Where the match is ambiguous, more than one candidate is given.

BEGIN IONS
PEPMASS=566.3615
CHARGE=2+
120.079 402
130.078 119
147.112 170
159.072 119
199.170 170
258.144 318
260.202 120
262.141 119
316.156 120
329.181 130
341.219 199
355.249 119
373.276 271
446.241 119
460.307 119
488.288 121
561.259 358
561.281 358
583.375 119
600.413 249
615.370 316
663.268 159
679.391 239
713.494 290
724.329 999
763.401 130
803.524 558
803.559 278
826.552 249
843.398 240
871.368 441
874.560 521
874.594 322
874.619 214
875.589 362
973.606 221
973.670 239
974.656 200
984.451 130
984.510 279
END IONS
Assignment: SAVAGFLLLLK
Estimated confidence: 99%
Modifications: none; Calculated monoisotopic mass: 1130.7063 Da; Matched intensity: 24%; Bond coverage: 5 of 10; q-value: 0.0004; Protein's organism: Homo sapiens; Neutral mass: 1130.708 Da; Residues whose order the peaks leave open: S1-V3, G5-L8
Explained peaks:
m/z 120.079: imm(F)
m/z 147.112: y1
m/z 258.144: b3
m/z 260.202: y2
m/z 329.181: b4
m/z 373.276: y3
m/z 803.524: y7
m/z 874.560: y8

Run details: The biological material was derived from Homo sapiens. Shotgun proteome profiling of a human induced pluripotent stem cell line using a long monolithic silica C18 column without prefractionation. Replicate injections were measured to build a protein database; no experimental comparison is designed. Sample conditions: material: induced pluripotent stem cells; strain: 32R1-P32. Peptides were generated by digestion with trypsin. Instrument used: TripleTOF 5600.